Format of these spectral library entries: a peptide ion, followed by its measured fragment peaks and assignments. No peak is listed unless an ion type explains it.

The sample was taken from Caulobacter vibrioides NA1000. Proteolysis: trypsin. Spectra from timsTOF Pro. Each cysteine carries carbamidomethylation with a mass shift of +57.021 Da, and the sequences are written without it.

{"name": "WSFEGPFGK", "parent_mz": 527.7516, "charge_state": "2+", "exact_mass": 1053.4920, "peak_mz": [781.384, 868.422, 634.320, 505.271, 519.241, 616.308, 274.118, 403.178], "int": [100, 98, 66, 45, 18, 16, 14, 9], "assignment": ["y7", "y8", "y6", "y5", "p-NH3²⁺", "y6-H2O", "b2", "b3-H2O"]}
Match probability: 99%

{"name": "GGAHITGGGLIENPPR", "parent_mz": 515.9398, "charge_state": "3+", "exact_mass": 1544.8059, "peak_mz": [612.305, 821.422, 708.341, 483.265, 725.396, 793.425, 934.513, 369.224, 537.275, 436.224, 595.276, 323.146, 680.345, 523.279, 594.299, 345.669], "int": [100, 73, 63, 40, 28, 25, 22, 16, 16, 11, 10, 8, 8, 8, 7, 6], "assignment": ["y5", "b10", "b9", "y4", "y6", "a10", "b11", "y3", "b6", "b5", "y5-NH3", "b4", "a9", "b12-H2O²⁺", "b7", "b9-H2O²⁺"]}
Match probability: 99%